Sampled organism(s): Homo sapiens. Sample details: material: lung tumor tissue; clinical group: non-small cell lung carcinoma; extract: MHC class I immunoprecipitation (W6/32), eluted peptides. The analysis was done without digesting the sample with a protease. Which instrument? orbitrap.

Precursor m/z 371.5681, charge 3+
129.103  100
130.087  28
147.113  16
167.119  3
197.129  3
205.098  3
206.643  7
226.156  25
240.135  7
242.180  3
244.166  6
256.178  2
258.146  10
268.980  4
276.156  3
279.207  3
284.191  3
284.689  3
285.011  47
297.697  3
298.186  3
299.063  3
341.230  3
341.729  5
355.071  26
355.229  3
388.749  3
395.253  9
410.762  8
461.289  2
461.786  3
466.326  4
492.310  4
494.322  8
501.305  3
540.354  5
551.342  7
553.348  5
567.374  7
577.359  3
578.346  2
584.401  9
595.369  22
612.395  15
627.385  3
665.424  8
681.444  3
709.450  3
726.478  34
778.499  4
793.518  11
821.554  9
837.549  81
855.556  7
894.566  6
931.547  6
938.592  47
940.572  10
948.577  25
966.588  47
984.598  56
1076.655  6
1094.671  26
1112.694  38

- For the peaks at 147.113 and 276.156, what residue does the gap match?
  The spacing of 129.043 matches glutamate (E), whose residue mass is 129.043.

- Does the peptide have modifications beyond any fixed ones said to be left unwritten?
  No.

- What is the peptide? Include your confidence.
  {"RVRVTPKEK": "99%"}

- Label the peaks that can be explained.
  129.10  y(1)-H2O+
837.55  b(7)+
938.59  a(8)+
966.59  b(8)+
1112.69  p+
130.09  y(1)-NH3+
948.58  b(8)-H2O+
595.37  b(5)-NH3+
147.11  y(1)+
612.40  b(5)+
258.15  y(2)-H2O+
395.25  b(3)-NH3+
584.40  a(5)+
494.32  b(4)-NH3+
410.76  b(7)-NH3++
206.64  b(3)++
298.19  b(5)-NH3++
709.45  b(6)+
501.31  y(4)+
297.70  b(5)-H2O++
276.16  y(2)+
355.23  b(6)++
256.18  b(2)+

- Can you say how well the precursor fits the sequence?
  With a calculated m/z of 371.5681, the error comes to -0.1 ppm.

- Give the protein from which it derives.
  Fibronectin (FN1, P02751), residues 1844 to 1852.

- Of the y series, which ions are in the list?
  y1, y2 and y4.

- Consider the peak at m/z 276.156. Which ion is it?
  m/z 276.156 is y(2)+: the last 2 residues (EK), charge 1+.